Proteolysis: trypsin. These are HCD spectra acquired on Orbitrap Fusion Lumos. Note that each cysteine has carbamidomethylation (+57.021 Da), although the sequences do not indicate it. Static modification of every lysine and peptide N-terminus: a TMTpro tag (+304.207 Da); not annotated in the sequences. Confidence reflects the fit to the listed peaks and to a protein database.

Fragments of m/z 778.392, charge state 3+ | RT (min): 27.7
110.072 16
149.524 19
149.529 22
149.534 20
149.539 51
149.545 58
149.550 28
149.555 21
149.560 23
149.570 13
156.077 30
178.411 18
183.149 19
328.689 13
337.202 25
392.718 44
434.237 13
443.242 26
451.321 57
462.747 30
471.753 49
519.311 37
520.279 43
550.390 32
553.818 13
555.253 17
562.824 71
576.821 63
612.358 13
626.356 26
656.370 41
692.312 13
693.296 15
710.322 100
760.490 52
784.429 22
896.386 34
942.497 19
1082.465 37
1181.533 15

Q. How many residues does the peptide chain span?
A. 19 amino acid residues.

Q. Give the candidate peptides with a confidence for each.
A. {"VDHQTGPIVWGEPGTNGQH": "99%"}

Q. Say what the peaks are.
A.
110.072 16 immonium H
149.524 19 none
149.529 22 none
149.534 20 none
149.539 51 none
149.545 58 none
149.550 28 none
149.555 21 none
149.560 23 none
149.570 13 none
156.077 30 y1
178.411 18 none
183.149 19 none
328.689 13 b3^2+
337.202 25 none
392.718 44 b4^2+
434.237 13 b5-H2O^2+
443.242 26 b5^2+
451.321 57 none
462.747 30 b6-H2O^2+
471.753 49 b6^2+
519.311 37 b2
520.279 43 b7^2+
550.390 32 none
553.818 13 none
555.253 17 int PGTNGQ
562.824 71 none
576.821 63 b8^2+
612.358 13 none
626.356 26 b9^2+
656.370 41 b3
692.312 13 y7-H2O
693.296 15 y7-NH3
710.322 100 y7
760.490 52 none
784.429 22 b4
896.386 34 y9
942.497 19 b6
1082.465 37 y10
1181.533 15 y11

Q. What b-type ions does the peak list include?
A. b2, b3, b4, b5, b6, b7, b8 and b9.

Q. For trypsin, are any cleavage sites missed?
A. The peptide contains none.